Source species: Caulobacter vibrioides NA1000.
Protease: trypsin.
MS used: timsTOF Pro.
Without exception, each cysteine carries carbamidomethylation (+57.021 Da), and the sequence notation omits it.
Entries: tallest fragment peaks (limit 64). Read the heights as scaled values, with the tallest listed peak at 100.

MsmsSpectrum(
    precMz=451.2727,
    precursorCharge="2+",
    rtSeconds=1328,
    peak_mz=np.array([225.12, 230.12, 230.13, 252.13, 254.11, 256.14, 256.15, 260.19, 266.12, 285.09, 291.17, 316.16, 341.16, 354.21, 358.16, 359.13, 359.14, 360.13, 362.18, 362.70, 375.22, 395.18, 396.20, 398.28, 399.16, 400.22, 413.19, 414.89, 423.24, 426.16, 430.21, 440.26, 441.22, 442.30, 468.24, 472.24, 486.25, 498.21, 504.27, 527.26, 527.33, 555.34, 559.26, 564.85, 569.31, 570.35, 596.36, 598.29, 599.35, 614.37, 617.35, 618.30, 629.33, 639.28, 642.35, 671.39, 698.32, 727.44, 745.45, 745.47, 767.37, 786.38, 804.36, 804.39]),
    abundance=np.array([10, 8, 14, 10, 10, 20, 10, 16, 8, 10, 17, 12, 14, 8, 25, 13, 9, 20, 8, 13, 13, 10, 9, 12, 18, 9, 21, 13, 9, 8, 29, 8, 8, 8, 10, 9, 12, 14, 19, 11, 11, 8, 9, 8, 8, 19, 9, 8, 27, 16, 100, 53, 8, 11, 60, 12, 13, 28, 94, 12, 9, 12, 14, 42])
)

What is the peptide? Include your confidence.
GVKLEDIK
Chance of being right: 0.99
Next best: none close

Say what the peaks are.
y2 at 260.19 | y3 at 375.22 | y4 at 504.27 | y5 at 617.35 | y6 at 745.45 | b4 at 398.28 | b6 at 642.35 | y4-H2O at 486.25 | y5-H2O at 599.35 | y6-H2O at 727.44 | int LED at 358.16